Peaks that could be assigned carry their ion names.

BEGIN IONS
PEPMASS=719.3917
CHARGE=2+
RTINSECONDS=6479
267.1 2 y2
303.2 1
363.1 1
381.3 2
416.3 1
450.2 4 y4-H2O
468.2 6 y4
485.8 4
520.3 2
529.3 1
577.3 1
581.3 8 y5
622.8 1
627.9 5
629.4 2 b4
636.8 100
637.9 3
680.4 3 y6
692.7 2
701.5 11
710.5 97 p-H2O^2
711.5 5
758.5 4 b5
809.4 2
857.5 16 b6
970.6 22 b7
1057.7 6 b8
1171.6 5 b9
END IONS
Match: [TMT6plex]-ATNIEVLSNTF (99%)
PTMs: a TMT 6/10/11-plex tag on the N-terminus
Error: -1.8 ppm
From protein: Cold shock domain-containing protein E1 (CSDE1, O75534)
Taxon: Homo sapiens
Measured neutral mass: 1436.769 Da

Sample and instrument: Material from Homo sapiens was analysed. Conditions of this sample: fraction: 2. The protein sample was treated with trypsin for digestion. MS instrument: Orbitrap Fusion Lumos | fragmentation: CID. Expect fragment mass errors of up to 0.5 m/z.